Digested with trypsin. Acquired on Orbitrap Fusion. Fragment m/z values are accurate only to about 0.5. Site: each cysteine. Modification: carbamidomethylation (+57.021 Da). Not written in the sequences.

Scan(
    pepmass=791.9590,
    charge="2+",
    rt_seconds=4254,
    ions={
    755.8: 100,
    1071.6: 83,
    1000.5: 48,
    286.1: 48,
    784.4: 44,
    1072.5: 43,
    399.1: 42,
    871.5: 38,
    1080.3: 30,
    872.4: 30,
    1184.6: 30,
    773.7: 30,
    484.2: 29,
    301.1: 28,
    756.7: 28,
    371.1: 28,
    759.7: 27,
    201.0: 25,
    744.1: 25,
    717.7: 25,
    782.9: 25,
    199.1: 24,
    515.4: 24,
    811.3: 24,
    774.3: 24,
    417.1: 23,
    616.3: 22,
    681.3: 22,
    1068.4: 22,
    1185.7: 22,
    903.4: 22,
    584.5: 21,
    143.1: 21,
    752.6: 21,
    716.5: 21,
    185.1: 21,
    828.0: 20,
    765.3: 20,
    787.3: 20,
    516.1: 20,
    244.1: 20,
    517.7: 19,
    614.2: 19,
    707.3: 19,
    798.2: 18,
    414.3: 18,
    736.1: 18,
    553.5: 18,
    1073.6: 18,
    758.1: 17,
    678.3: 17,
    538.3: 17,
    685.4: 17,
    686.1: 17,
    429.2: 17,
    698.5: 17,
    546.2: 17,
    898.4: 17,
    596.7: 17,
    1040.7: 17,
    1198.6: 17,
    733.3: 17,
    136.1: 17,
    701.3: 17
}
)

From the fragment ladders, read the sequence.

In neutral form, the 2+ precursor at m/z 791.9590 has a mass of 1581.903 Da.

The y ions, taken from the C-terminus, build up from water plus a proton (19.018):
y2 244.1: +225.1 = a mass that would fit K/Q + P
y3 301.1: +57.0 = G
y4 414.3: +113.2 = L/I
y5 515.4: +101.1 = T
y6 614.2: +98.8 = V
y7 685.4: +71.2 = A
y8 784.4: +99.0 = V
y9 871.5: +87.1 = S
y10 1000.5: +129.0 = E
y11 1071.6: +71.1 = A
y12 1184.6: +113.0 = L/I
Subtracting the last y ion from MH+: 398.3 = a gap of unknown composition

b fragments, read from the N-terminus, starting with one proton (1.007):
b? 286.1: +285.1 = a mass that would fit E + R, or V + W
b? 399.1: +113.0 = L/I
b? 898.4: +499.3 = a gap of unknown composition
b? 1068.4: +170.0 = a mass that would fit A + V, or G + L/I

Combined: [285.1 Da]LLAESVAVTLG[225.1 Da]. These steps give only the mass of each gap. L stands for leucine or isoleucine, which have the same mass.

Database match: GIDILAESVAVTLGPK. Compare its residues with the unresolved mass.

The gap of 285.1 is GID, calculated 285.132.
The gap of 225.1 is PK, calculated 225.148.
The whole peptide comes to 1581.898 Da, against 1581.903 measured.

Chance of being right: 99%
What each peak is: {"y11": 1071.6, "y10": 1000.5, "b3": 286.1, "y8": 784.4, "y11 13C": 1072.5, "b4": 399.1, "y9": 871.5, "y12": 1184.6, "a5": 484.2, "y3": 301.1, "a4": 371.1, "precursor-H2O++": 782.9, "y5": 515.4, "b11": 1068.4, "y12 13C": 1185.7, "a2": 143.1, "y2": 244.1, "y6": 614.2, "y4": 414.3, "y7": 685.4, "b9": 898.4}